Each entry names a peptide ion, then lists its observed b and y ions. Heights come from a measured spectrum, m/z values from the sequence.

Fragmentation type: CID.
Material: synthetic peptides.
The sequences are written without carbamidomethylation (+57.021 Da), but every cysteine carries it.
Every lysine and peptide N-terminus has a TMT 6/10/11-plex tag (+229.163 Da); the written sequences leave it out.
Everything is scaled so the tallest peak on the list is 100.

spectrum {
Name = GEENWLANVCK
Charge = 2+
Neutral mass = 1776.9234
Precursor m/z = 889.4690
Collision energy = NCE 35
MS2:
	{287.192, 3} "b(1)"
	{376.276, 38} "y(1)"
	{416.234, 21} "b(2)"
	{536.306, 55} "y(2)"
	{545.277, 29} "b(3)"
	{560.313, 1} "y(7)++"
	{617.334, 4} "y(8)++"
	{635.375, 25} "y(3)"
	{659.320, 47} "b(4)"
	{746.377, 1} "y(10)++"
	{749.418, 57} "y(4)"
	{820.455, 100} "y(5)"
	{845.399, 65} "b(5)"
	{933.539, 53} "y(6)"
	{958.483, 63} "b(6)"
	{1029.520, 50} "b(7)"
	{1119.618, 29} "y(7)"
	{1143.563, 37} "b(8)"
	{1233.661, 32} "y(8)"
	{1242.632, 36} "b(9)"
	{1362.704, 17} "y(9)"
	{1402.662, 26} "b(10)"
	{1491.746, 3} "y(10)"
}

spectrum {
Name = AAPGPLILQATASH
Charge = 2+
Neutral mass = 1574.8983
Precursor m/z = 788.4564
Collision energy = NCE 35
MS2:
	{243.109, 14} "y(2)"
	{301.207, 22} "b(1)"
	{314.146, 8} "y(3)"
	{372.244, 50} "b(2)"
	{415.194, 14} "y(4)"
	{469.297, 2} "b(3)"
	{486.231, 15} "y(5)"
	{526.319, 25} "b(4)"
	{554.311, 2} "y(11)++"
	{602.838, 2} "y(12)++"
	{614.289, 9} "y(6)"
	{623.371, 12} "b(5)"
	{638.356, 4} "y(13)++"
	{727.373, 25} "y(7)"
	{736.456, 65} "b(6)"
	{840.457, 6} "y(8)"
	{849.540, 100} "b(7)"
	{962.624, 69} "b(8)"
	{1050.594, 7} "y(10)"
	{1090.682, 46} "b(9)"
	{1107.616, 5} "y(11)"
	{1161.719, 35} "b(10)"
	{1204.668, 57} "y(12)"
	{1262.767, 24} "b(11)"
	{1275.706, 10} "y(13)"
	{1333.804, 47} "b(12)"
	{1420.836, 63} "b(13)"
}

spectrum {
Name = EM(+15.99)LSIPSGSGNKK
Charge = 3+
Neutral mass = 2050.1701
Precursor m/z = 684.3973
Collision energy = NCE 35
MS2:
	{359.213, 15} "b(1)"
	{376.276, 10} "y(1)"
	{424.292, 3} "y(3)++"
	{452.803, 5} "y(4)++"
	{496.319, 2} "y(5)++"
	{506.248, 8} "b(2)"
	{524.829, 10} "y(6)++"
	{568.345, 3} "y(7)++"
	{616.872, 100} "y(8)++"
	{619.332, 9} "b(3)"
	{673.414, 23} "y(9)++"
	{706.364, 12} "b(4)"
	{716.930, 22} "y(10)++"
	{733.534, 2} "y(2)"
	{773.472, 15} "y(11)++"
	{819.448, 27} "b(5)"
	{838.458, 15} "b(12)++"
	{846.990, 14} "y(12)++"
	{847.577, 11} "y(3)"
	{904.598, 4} "y(4)"
	{916.501, 36} "b(6)"
	{991.630, 2} "y(5)"
	{1003.533, 2} "b(7)"
	{1048.651, 2} "y(6)"
	{1060.555, 2} "b(8)"
	{1135.684, 4} "y(7)"
	{1147.587, 1} "b(9)"
	{1204.608, 1} "b(10)"
	{1232.736, 14} "y(8)"
}

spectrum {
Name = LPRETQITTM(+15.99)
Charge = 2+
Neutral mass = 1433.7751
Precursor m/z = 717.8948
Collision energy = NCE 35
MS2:
	{267.101, 11} "y(2)"
	{343.254, 36} "b(1)"
	{368.149, 7} "y(3)"
	{413.753, 2} "b(5)++"
	{440.307, 2} "b(2)"
	{477.782, 11} "b(6)++"
	{481.233, 2} "y(4)"
	{498.245, 1} "y(8)++"
	{534.324, 29} "b(7)++"
	{584.848, 51} "b(8)++"
	{596.408, 5} "b(3)"
	{609.291, 3} "y(5)"
	{635.372, 100} "b(9)++"
	{710.339, 9} "y(6)"
	{725.451, 8} "b(4)"
	{826.498, 7} "b(5)"
	{954.557, 15} "b(6)"
	{1067.641, 39} "b(7)"
	{1092.535, 61} "y(9)"
	{1168.689, 23} "b(8)"
	{1269.736, 10} "b(9)"
}

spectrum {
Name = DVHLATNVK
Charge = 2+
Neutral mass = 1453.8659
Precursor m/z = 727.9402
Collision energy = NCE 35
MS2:
	{345.197, 58} "b(1)"
	{376.276, 45} "y(1)"
	{383.226, 1} "b(5)++"
	{444.266, 46} "b(2)"
	{475.344, 19} "y(2)"
	{490.772, 3} "b(7)++"
	{506.311, 9} "y(7)++"
	{540.306, 10} "b(8)++"
	{555.845, 10} "y(8)++"
	{581.324, 69} "b(3)"
	{589.387, 27} "y(3)"
	{690.435, 52} "y(4)"
	{694.409, 70} "b(4)"
	{761.472, 100} "y(5)"
	{765.446, 39} "b(5)"
	{866.493, 8} "b(6)"
	{874.556, 59} "y(6)"
	{980.536, 17} "b(7)"
	{1011.615, 64} "y(7)"
	{1079.605, 28} "b(8)"
	{1110.683, 38} "y(8)"
}

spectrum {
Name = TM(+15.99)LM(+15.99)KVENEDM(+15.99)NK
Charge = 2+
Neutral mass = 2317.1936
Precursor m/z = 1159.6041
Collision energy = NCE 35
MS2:
	{637.354, 5} "y(3)"
	{752.381, 2} "y(4)"
	{995.467, 3} "y(6)"
	{1095.631, 100} "b(5)"
	{1124.509, 2} "y(7)"
	{1194.699, 2} "b(6)"
	{1323.742, 2} "b(7)"
	{1566.827, 2} "b(9)"
	{1681.854, 6} "b(10)"
}

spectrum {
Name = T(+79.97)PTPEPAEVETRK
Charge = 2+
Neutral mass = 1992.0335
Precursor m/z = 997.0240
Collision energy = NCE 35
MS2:
	{376.276, 24} "y(1)"
	{411.184, 31} "b(1)"
	{495.793, 2} "y(6)++"
	{531.311, 9} "y(7)++"
	{532.377, 8} "y(2)"
	{579.838, 2} "y(8)++"
	{609.285, 6} "b(3)"
	{633.424, 23} "y(3)"
	{644.359, 1} "y(9)++"
	{692.885, 19} "y(10)++"
	{706.337, 5} "b(4)"
	{743.409, 2} "y(11)++"
	{762.467, 4} "y(4)"
	{791.936, 75} "y(12)++"
	{809.390, 18} "b(12)++"
	{835.380, 24} "b(5)"
	{861.536, 31} "y(5)"
	{932.433, 62} "b(6)"
	{990.578, 2} "y(6)"
	{1061.615, 2} "y(7)"
	{1132.512, 6} "b(8)"
	{1158.668, 42} "y(8)"
	{1231.581, 1} "b(9)"
	{1360.624, 8} "b(10)"
	{1384.763, 60} "y(10)"
	{1461.671, 1} "b(11)"
	{1485.811, 1} "y(11)"
	{1582.864, 100} "y(12)"
	{1617.772, 3} "b(12)"
}

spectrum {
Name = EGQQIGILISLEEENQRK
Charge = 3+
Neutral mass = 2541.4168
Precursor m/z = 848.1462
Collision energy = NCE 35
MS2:
	{376.276, 50} "y(1)"
	{452.264, 25} "y(5)++"
	{516.785, 50} "y(6)++"
	{637.849, 25} "y(8)++"
	{672.351, 75} "b(4)"
	{681.365, 50} "y(9)++"
	{737.907, 25} "y(10)++"
	{774.478, 50} "y(4)"
	{785.435, 50} "b(5)"
	{794.449, 75} "y(11)++"
	{879.502, 75} "y(13)++"
	{936.044, 50} "y(14)++"
	{955.541, 75} "b(7)"
	{1032.564, 50} "y(6)"
	{1068.625, 100} "b(8)"
	{1084.081, 25} "b(17)++"
	{1092.613, 50} "y(17)++"
	{1161.606, 75} "y(7)"
	{1361.722, 25} "y(9)"
}